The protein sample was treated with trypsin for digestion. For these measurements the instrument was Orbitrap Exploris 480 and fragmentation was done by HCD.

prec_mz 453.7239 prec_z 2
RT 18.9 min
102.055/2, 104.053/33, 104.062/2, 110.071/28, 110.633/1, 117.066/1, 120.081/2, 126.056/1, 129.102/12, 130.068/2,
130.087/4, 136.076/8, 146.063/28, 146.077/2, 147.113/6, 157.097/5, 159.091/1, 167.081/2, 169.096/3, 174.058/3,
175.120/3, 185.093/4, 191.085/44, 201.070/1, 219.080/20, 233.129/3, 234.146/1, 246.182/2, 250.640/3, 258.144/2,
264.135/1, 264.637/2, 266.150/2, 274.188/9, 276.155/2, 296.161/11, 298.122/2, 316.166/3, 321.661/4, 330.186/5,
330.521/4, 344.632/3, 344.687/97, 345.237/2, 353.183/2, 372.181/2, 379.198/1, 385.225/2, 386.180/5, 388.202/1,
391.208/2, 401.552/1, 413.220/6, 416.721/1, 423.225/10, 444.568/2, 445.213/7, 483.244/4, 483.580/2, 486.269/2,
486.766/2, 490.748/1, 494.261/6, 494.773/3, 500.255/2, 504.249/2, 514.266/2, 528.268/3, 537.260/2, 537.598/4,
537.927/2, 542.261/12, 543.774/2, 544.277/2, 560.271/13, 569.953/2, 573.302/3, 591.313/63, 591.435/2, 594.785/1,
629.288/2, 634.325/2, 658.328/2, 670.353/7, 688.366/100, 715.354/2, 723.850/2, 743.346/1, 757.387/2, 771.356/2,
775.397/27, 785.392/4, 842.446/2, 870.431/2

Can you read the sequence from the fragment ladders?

The uncharged mass of the precursor at m/z 453.7239 (2+) is 905.433 Da.

y series, reading in from the C-terminus, initial value water plus a proton (19.018):
y1 147.113: +128.095 = K
y2 276.155: +129.042 = E
y3 423.225: +147.070 = F
y4 494.261: +71.036 = A
y5 591.313: +97.052 = P
y6 688.366: +97.053 = P
y7 775.397: +87.031 = S
MH+ exceeds the last y ion by 131.04, corresponding to M

The peptide MSPPAFEK is the match, with a theoretical mass of 905.432 Da.

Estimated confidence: high, 99%
Explained peaks: y1 +K at 147.113, y2 +E at 276.155, y3 +F at 423.225, y4 +A at 494.261, y5 +P at 591.313, y5(2+) at 296.161, y6 +P at 688.366, y6(2+) at 344.687, y7 +S at 775.397, y7(2+) at 388.202, b2 +MS at 219.080, y1-H2O at 129.102, y1-NH3 at 130.087, y2-H2O at 258.144, y5-H2O at 573.302, y6-H2O at 670.353, y7-H2O at 757.387, y7-H2O(2+) at 379.198, b2-H2O at 201.070, b3-H2O at 298.122, a2 at 191.085, precursor-NH3(2+) at 445.213, SP-CO internal at 157.097, SP-H2O internal at 167.081, PA internal at 169.096, SP internal at 185.093, PPA internal at 266.150, PAF internal at 316.166, SPPA internal at 353.183, PPAF internal at 413.220, PPAFE internal at 542.261, immonium E at 102.055, immonium M at 104.053, immonium F at 120.081